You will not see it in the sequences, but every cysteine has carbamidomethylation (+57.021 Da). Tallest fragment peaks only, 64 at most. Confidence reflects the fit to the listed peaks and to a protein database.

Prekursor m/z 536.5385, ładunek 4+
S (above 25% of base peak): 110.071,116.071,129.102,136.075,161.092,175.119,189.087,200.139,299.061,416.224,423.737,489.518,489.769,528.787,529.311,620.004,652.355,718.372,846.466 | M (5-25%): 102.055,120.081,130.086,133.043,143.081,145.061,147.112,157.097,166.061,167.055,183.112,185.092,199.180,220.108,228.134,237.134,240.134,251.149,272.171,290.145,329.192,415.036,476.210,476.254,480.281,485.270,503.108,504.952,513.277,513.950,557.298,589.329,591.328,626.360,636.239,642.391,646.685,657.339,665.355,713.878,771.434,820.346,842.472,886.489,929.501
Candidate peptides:
* TSPSSDKVQKDKAELISGPR, very strong, 99%
Mods: none
Molecular formula: C90H155N27O33
Calculated mass: 2142.1281 Da
Intensity explained: 36%
Backbone bonds with an ion: 10 of 19
From protein: Vitamin K-dependent gamma-carboxylase (GGCX, P38435)
Protein positions: 10-29
Neutral mass: 2142.125 Da
Order taken from the database: T1-S2, S4-K12
Fragment assignments: 102.055 (imm(E)); 161.092 (a2); 175.119 (y1); 189.087 (b2); 272.171 (y2); 329.192 (y3); 416.224 (y4); 489.518 (y18++++); 489.769 (y18++++ iso1); 529.311 (y5); 620.004 (y17+++); 642.391 (y6); 652.355 (y18+++); 771.434 (y7); 842.472 (y8); 929.501 (y17++)

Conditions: The sample analysed here came from Homo sapiens. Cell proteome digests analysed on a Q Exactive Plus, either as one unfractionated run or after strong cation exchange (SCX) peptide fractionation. Proteins were cut into peptides with trypsin. Fragmented using HCD.